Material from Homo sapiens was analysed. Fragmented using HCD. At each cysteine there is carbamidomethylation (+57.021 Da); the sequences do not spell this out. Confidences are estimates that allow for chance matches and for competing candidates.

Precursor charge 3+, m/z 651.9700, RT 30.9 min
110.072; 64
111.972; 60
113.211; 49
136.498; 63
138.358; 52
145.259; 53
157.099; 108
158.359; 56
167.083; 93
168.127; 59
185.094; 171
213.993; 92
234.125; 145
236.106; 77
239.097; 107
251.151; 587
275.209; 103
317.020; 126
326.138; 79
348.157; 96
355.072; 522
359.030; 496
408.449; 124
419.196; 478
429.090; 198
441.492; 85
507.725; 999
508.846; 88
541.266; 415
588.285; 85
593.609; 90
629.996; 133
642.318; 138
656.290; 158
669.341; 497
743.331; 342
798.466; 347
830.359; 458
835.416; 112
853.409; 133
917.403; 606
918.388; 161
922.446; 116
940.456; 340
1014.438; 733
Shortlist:
* IHPSYAPSSPSSSN[+0.9840]SGSYK, fairly high, 90%
Elemental formula: C84H124N22O32
Theoretical neutral mass: 1952.8752 Da
Precursor mass error: +6.6 ppm
Order taken from the database: I1-H2, P3-A6, P7-S8, P10-S11, S15-K19
Marked peaks: y5 (541.27), y6 +N[+0.9840] (656.29), y7 +S (743.33), y8 +S (830.36), y10 +PS (1014.44), y10²⁺ (507.73), b2 +IH (251.15), b6 (669.34), b8 +PS (853.41), b9 +S (940.46), b8-H2O (835.42), b9-H2O (922.45), PS-CO internal (157.10), PS-H2O internal (167.08), PS internal (185.09), PSY internal (348.16), PSYA internal (419.20), imm(H) (110.07)